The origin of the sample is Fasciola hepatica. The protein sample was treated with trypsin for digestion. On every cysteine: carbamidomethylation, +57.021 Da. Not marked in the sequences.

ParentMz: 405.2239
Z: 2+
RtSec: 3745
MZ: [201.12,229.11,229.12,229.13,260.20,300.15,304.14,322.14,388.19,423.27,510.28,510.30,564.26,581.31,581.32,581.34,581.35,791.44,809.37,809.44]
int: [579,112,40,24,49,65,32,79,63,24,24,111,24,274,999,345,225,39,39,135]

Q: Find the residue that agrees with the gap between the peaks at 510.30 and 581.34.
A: With a residue mass of 71.04, alanine (A) matches the gap of 71.04.

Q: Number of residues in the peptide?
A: Length: 7 residues.

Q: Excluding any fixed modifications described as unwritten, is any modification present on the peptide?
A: Nope.

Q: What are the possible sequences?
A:
1. DIASYIK 0.99

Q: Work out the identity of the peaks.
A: 260.20 y2 | 423.27 y3 | 510.30 y4 | 581.34 y5 | 229.12 b2 | 201.12 a2 | 809.44 prec